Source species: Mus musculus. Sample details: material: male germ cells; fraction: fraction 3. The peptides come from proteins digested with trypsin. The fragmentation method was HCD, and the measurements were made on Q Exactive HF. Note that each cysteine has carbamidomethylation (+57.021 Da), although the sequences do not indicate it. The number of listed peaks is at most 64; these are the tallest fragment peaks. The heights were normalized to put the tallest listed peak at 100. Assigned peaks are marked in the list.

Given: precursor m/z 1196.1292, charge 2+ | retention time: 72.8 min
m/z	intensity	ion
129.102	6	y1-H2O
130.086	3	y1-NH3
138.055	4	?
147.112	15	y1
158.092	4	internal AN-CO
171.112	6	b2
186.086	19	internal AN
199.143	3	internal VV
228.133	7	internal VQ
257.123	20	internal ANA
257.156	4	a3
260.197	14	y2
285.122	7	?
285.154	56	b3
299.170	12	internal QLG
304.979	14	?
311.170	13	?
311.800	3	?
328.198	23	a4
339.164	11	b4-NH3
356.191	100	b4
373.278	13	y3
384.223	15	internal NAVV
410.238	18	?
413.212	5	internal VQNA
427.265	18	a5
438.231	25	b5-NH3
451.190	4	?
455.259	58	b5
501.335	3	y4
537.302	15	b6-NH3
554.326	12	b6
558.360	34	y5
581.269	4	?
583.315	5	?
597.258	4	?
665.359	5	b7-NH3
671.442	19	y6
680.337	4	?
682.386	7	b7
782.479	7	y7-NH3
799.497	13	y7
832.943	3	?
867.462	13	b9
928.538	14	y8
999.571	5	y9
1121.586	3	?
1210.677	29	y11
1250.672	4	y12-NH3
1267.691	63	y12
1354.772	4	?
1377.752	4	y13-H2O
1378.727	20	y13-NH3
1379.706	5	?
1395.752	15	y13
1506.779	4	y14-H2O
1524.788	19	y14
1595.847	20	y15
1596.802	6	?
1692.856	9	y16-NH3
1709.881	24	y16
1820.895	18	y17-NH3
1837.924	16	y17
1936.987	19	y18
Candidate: VANAVVQNAEQGPNAEQLGQLLK
P(correct): 99%
Chemical formula: C102H171N31O35
Monoisotopic mass: 2390.2554 Da
Cleavages seen: 20 of 22
Source protein: Serine/threonine-protein phosphatase 6 regulatory subunit 1 (Ppp6r1, Q7TSI3)
Position in protein: 470-492
Species: Mus musculus
Observed mass: 2390.244 Da